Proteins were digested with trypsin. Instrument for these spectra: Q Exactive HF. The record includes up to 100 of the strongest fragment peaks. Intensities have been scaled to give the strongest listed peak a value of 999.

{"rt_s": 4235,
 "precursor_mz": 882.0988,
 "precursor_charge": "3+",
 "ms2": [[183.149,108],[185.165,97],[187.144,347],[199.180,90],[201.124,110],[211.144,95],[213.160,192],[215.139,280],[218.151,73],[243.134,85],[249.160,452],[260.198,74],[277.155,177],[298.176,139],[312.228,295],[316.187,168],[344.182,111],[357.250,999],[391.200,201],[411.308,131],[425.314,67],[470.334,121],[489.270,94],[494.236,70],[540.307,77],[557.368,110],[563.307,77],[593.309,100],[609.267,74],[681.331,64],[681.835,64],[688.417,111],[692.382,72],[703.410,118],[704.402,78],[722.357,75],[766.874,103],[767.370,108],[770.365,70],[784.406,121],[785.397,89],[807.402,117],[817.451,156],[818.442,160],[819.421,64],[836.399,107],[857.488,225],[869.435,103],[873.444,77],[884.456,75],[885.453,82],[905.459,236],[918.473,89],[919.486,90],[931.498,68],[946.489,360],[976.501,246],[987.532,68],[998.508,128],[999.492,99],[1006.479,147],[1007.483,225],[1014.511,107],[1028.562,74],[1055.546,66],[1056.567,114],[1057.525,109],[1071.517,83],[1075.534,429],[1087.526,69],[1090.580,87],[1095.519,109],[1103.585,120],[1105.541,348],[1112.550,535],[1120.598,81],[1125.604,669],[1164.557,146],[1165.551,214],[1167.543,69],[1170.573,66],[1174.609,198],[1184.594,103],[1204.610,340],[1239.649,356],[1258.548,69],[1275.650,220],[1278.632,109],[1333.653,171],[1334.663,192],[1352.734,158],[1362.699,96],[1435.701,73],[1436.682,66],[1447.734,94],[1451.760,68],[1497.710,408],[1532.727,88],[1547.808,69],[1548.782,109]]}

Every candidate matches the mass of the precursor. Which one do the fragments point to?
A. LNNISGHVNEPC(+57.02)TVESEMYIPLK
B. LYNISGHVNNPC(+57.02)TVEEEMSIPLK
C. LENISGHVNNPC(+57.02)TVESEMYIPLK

Option B, LYNISGHVNNPC(+57.02)TVEEEMSIPLK.

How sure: confident
Marked peaks:
| m/z | ion |
|---|---|
| 357.250 | y3 |
| 1112.550 | b10 |
| 249.160 | a2 |
| 1075.534 | y9 |
| 946.489 | y8 |
| 1275.650 | y11 |
| 391.200 | b3 |
| 1174.609 | y10 |
| 277.155 | b2 |
| 817.451 | y7 |
| 298.176 | internal-SIP |
| 998.508 | b9 |
| 470.334 | y4 |
| 688.417 | y6 |
| 557.368 | y5 |
| 1095.519 | b10-NH3 |
| 1057.525 | y9-H2O |
| 767.370 | y13^2 isotope |
| 766.874 | y13^2 |
| 785.397 | b7 |
| 1532.727 | y13 |
| 885.453 | b8 isotope |
| 884.456 | b8 |
| 260.198 | y2 |
| 1435.701 | y12 |
Further peaks fit a co-eluting peptide: TITLEVEASDTIENVK/2 at m/z 881.46, with b2 215.139, b3 316.187, y4 489.270, y8 905.459, y9 976.501, y10 1105.541, y11 1204.610, y12 1333.653